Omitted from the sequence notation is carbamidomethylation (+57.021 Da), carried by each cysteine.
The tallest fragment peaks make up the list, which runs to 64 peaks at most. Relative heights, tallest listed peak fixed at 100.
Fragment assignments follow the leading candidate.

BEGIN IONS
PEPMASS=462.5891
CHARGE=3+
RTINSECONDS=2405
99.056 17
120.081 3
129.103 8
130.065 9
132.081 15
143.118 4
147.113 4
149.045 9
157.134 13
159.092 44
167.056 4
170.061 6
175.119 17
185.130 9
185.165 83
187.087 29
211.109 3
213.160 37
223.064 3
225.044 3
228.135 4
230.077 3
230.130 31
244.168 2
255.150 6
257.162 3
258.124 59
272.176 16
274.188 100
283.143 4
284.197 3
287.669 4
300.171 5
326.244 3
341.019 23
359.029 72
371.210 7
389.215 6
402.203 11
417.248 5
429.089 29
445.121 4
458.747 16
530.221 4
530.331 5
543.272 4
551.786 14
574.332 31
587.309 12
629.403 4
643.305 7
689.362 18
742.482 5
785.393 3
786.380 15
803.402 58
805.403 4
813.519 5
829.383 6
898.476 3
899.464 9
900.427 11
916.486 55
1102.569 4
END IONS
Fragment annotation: y1 +R at 175.119 | y2 +V at 274.188 | y3 +D at 389.215 | y5 +GK at 574.332 | y5^2+ at 287.669 | y6 +D at 689.362 | y7 +N at 803.402 | y7^2+ at 402.203 | y8 +L at 916.486 | y8^2+ at 458.747 | y9 +W at 1102.569 | y9^2+ at 551.786 | y10^2+ +A at 587.309 | b2 +VL at 213.160 | b3 +A at 284.197 | y2-17 at 257.162 | y7-18 at 785.393 | y7-17 at 786.380 | y8-18 at 898.476 | y8-17 at 899.464 | y9-17^2+ at 543.272 | a2 at 185.165 | internal-LA-28 at 157.134 | internal-LA at 185.130 | internal-LN at 228.135 | internal-ND at 230.077 | internal-AW-28 at 230.130 | internal-AW at 258.124 | internal-WL-28 at 272.176 | internal-WL at 300.171 | internal-LAW at 371.210 | W immonium at 159.092
What it could be: {"VLAWLNDGKDVR": "99%"}
Chemical formula: C62H100N18O18
Monoisotopic mass: 1384.7463 Da
Precursor mass error: -0.6 ppm
Share of listed intensity explained: 69%
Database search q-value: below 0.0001
Source protein: Obg-like ATPase homolog (FUG_LOCUS477358, A0A4E9EI42)
Species: Gibberella zeae
Measured neutral mass: 1384.745 Da
Residues whose order the peaks leave open: V1-L2, G8-K9

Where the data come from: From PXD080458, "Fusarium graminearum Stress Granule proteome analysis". The sample was sourced from Fusarium graminearum. Sample details: extract: stress granule-enriched fraction. The digesting enzyme was trypsin. Mass spectrometer: Q Exactive.